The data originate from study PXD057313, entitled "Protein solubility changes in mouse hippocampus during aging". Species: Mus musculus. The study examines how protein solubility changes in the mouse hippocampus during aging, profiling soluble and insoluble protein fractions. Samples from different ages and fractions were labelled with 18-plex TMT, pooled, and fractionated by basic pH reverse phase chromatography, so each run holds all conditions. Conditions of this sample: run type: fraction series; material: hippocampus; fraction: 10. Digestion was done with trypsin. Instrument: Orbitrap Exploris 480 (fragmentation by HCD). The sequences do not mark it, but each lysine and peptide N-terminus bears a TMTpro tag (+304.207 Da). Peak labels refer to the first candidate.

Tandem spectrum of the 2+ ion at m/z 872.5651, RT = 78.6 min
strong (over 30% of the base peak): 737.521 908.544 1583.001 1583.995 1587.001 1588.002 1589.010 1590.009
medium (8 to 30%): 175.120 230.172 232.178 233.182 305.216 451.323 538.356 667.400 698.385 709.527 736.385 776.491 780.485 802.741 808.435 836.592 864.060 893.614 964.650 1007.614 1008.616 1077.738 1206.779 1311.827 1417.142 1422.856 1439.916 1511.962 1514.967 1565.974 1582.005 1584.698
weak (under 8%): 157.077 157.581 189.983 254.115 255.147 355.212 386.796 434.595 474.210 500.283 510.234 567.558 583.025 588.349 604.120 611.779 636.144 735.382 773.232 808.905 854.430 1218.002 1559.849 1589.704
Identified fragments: 451.323 -> y(1) +K, 538.356 -> y(2) +S, 667.400 -> y(3) +E, 780.485 -> y(4) +L, 908.544 -> y(6) +GA, 1007.614 -> y(7) +V, 737.521 -> b(1) +K, 836.592 -> b(2) +V, 893.614 -> b(3) +G, 964.650 -> b(4) +A, 1077.738 -> b(5) +L, 1206.779 -> b(6) +E, 709.527 -> a(1), 864.060 -> precursor-NH3++, 305.216 -> cleaved tag, 1008.616 -> y(7) 13C
Proposed peptide: KVGALESK
Confidence in the match: secure
PTMs: only the fixed ones
Molecular formula: C60[13C]21H141N13[15N]6O21
Monoisotopic mass: 1743.1076 Da
Precursor error: +4.6 ppm
Matched intensity: 30%
Cleavages seen: 7 of 7
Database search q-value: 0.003